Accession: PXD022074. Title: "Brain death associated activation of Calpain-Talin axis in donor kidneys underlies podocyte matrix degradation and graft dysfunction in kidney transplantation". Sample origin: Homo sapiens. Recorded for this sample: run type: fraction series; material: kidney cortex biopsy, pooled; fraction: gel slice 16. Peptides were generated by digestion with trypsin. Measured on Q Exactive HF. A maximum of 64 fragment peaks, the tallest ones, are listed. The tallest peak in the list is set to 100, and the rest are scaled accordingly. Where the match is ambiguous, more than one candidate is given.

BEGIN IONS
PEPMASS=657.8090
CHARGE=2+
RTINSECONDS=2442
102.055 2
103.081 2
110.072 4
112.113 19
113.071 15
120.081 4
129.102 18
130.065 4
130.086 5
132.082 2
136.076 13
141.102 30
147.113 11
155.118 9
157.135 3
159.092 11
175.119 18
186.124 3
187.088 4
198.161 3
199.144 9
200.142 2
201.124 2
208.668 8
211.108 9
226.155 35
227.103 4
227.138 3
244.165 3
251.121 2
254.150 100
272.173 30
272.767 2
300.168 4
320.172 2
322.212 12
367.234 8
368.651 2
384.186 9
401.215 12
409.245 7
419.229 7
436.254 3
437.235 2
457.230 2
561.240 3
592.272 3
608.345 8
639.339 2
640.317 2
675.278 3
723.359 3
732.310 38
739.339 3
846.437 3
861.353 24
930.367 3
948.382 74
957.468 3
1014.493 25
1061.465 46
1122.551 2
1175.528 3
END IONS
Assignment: [+26.0157]-INISEGNC[+57.0215]PER
ID confidence: strong
Calculated mass: 1313.6034 Da
Precursor error: +0.0 ppm
Intensity explained: 58%
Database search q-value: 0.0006
Stretches of unproven order: I1-N2, P9-E10
Explained peaks:
102.055	immonium E
112.113	a1
175.119	y1
201.124	int. IS
226.155	a2
227.103	int. PE
254.150	b2
367.234	b3
384.186	y3-NH3
401.215	y3
436.254	b4-H2O
437.235	b4-NH3
561.240	y4
675.278	y5
732.310	y6
861.353	y7
930.367	y8-H2O
948.382	y8
1061.465	y9